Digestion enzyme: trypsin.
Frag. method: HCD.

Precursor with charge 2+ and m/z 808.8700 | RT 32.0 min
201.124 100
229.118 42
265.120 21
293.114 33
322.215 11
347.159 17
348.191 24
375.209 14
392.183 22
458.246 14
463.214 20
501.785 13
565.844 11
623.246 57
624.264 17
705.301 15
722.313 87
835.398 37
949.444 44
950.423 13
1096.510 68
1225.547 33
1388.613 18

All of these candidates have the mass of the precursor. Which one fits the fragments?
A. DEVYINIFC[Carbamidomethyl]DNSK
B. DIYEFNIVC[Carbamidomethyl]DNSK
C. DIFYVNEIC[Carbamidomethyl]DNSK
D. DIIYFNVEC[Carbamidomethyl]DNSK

Candidate B. Count of matched b and y ions: 3 for A, 11 for B, 5 for C and 5 for D.

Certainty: secure
Ions assigned: [(201.124, "a2+"), (722.313, "y6+"), (1096.510, "y9+"), (623.246, "y5+"), (949.444, "y8+"), (229.118, "b2+"), (835.398, "y7+"), (1225.547, "y10+"), (293.114, "int. YE"), (348.191, "y3+"), (392.183, "b3+"), (265.120, "int. YE-CO"), (463.214, "y4+"), (1388.613, "y11+")]